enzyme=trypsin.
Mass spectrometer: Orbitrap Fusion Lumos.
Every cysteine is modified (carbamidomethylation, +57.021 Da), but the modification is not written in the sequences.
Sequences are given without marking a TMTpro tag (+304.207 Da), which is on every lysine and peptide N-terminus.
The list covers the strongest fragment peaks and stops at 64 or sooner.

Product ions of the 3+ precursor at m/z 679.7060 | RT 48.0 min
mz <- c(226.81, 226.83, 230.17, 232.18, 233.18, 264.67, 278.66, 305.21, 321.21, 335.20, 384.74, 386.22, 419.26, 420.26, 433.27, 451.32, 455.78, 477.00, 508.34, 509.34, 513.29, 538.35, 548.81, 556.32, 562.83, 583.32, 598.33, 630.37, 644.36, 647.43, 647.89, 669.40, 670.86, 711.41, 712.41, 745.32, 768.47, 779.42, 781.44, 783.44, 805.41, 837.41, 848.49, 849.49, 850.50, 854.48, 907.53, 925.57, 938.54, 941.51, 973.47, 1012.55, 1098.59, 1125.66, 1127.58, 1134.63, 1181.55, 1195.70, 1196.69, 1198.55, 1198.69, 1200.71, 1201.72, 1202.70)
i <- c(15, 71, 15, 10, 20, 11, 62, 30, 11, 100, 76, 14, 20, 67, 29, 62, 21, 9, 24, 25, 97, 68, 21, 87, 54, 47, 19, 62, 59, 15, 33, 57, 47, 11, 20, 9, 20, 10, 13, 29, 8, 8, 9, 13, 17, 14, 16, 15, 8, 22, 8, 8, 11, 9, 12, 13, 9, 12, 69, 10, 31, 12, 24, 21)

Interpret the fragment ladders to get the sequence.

The precursor appears at m/z 679.7060 with charge 3+; its neutral mass is 2036.096 Da.

From the C-terminus, the y series, with water plus one proton (19.018) as its origin:
y1 451.32: +432.30 = K(+304.21)
y2 538.35: +87.03 = S
y4 783.44: +245.09 = possibly M + N
y5 854.48: +71.04 = A
y6 941.51: +87.03 = S
y7 1012.55: +71.04 = A
y8 1127.58: +115.03 = D
The whole peptide (MH+) lies 909.52 above the last y ion, matching a stretch that the mass alone does not identify

Here is the b series, read from the N-terminus and starting from a proton (1.007):
b1 419.26: +418.25 = N with the terminal +304.21
b2 556.32: +137.06 = H
b3 669.40: +113.08 = L/I
b4 768.47: +99.07 = V

b 768.47 plus y 1127.58 differs from the neutral mass plus two protons by 142.06 = possibly A + A

Sequence with mass gaps: NHLV[142.06 Da]DASA[245.09 Da]SK. Any L could be I.

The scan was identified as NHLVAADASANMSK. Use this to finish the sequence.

- AA: calculated 142.074, observed 142.06
- NM: calculated 245.083, observed 245.09
Calculated mass 2036.097 Da; observed 2036.096 Da.

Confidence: 99%
Fragment assignments: 278.66 b2++, 305.21 tag ion, 335.20 b3++, 384.74 b4++, 419.26 b1, 420.26 b5++, 451.32 y1, 455.78 b6++, 513.29 b7++, 538.35 y2, 548.81 b8++, 556.32 b2, 583.32 b9-H2O++, 669.40 b3, 768.47 b4, 783.44 y4, 854.48 y5, 941.51 y6, 1012.55 y7, 1127.58 y8